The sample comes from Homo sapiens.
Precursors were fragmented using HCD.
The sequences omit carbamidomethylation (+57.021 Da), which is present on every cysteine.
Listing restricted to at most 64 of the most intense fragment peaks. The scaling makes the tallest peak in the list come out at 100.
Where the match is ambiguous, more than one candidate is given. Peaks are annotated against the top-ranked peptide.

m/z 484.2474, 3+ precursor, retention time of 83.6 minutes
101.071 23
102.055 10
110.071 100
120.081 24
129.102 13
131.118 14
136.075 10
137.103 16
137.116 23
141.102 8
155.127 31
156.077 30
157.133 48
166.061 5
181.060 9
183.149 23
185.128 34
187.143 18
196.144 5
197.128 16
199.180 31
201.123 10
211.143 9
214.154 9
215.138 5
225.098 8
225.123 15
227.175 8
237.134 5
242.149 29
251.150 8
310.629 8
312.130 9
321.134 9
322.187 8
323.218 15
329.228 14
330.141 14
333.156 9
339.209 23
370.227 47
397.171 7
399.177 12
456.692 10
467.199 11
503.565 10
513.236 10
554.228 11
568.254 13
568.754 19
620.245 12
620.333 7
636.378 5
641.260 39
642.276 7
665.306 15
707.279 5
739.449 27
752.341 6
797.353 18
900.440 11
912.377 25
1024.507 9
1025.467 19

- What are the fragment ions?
  101.071: imm. Q
110.071: imm. H
156.077: y1
157.133: a2
185.128: b2
214.154: internal LQ-CO
225.098: y2-H2O
242.149: internal LQ
312.130: y3-H2O
321.134: y6²⁺
330.141: y3
399.177: y8²⁺
456.692: y9²⁺
467.199: y4
513.236: y10²⁺
554.228: y5
568.254: y11-H2O²⁺
568.754: y11-NH3²⁺
636.378: b6-H2O
641.260: y6
797.353: y8
912.377: y9
1025.467: y10

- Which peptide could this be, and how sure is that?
  1. LALQLDGVSSHSSH | firm, 99%

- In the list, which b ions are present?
  b2.

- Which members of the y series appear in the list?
  y1, y3, y4, y5, y6, y8, y9 and y10.